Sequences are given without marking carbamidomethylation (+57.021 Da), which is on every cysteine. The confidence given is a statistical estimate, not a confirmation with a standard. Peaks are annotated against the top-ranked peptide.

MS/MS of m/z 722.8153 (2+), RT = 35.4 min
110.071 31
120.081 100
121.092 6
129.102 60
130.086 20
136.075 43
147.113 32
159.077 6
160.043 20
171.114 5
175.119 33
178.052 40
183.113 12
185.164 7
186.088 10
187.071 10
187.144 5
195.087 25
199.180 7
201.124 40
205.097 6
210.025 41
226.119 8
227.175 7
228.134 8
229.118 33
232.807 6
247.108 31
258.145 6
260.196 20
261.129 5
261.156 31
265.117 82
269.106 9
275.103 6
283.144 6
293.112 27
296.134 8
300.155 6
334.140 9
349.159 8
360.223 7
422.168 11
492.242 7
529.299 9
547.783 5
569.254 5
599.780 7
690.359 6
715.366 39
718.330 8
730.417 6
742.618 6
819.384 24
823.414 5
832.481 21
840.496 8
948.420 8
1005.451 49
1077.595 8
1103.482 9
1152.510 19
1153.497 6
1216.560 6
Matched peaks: F immonium = 120.08; a2 = 265.12; y1-H2O = 129.10; y9 = 1005.45; Y immonium = 136.08; y1 = 147.11; y2 = 261.16; b2 = 293.11; y7 = 819.38; y1-NH3 = 130.09; y10 = 1152.51; b3-H2O = 422.17; internal GE = 187.07; internal FGE = 334.14; y6 = 718.33; y8 = 948.42; y3 = 360.22; b2-H2O = 275.10; internal FG = 205.10; internal GE-CO = 159.08
Call: EYFGETNEDVNK
Est. probability: 99%
Modified residues: none | Error: +0.4 ppm | Matched intensity: 48% | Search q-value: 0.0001 | Neutral mass: 1443.616 Da

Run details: The study compares short-read, long-read and hybrid metagenomic assemblies for gene and protein prediction. For one human fecal sample from a healthy volunteer, metatranscriptomic and metaproteomic data were used to check the metagenome-based protein predictions. The single metaproteomic run is searched against the predicted protein databases. The sample: organism: human gut metagenome; material: feces; clinical group: healthy; extract: protein fraction from sequential DNA/RNA/protein extraction, in-gel tryptic digest. Protease used: trypsin. These spectra were measured on Q Exactive HF.